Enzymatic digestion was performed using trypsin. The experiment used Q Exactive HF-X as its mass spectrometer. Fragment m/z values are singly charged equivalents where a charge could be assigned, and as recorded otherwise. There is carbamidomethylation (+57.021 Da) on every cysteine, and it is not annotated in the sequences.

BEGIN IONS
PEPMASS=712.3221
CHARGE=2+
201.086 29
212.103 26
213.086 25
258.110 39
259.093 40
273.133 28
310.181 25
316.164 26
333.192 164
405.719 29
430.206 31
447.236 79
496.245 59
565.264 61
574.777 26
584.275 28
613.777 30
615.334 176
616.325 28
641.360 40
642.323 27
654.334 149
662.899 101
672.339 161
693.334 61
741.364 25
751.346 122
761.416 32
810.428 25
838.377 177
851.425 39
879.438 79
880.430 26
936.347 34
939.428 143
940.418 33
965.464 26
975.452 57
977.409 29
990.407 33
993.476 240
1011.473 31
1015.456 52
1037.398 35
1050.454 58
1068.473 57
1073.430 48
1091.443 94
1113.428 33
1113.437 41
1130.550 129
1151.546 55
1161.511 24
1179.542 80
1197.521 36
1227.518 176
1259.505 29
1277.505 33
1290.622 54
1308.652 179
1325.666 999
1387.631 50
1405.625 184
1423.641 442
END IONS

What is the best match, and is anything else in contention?
EAVREGS(ph)PANWK
Chance of being right: 0.99
Alternative assignments: none found

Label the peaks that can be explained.
201.086 → b2+
316.164 → y2-NH3+
333.192 → y2+
430.206 → y3-NH3+
447.236 → y3+
615.334 → y5+
642.323 → b6+
741.364 → y7-H3PO4+
879.438 → b9-H3PO4+
977.409 → b9+
993.476 → b10-H3PO4+
1073.430 → b10-H2O+
1091.443 → b10+
1179.542 → b11-H3PO4+
1259.505 → b11-H2O+
1423.641 → prec+

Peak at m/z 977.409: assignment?
Ion: b9+. m/z: 977.409. Corresponds to the first 9 residues (EAVREGSPA), charge 1+.

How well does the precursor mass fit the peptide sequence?
The m/z should be 712.3219 in theory, so the error is +0.2 ppm.

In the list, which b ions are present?
b2, b6, b9 and b10.

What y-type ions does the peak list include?
y2, y3 and y5.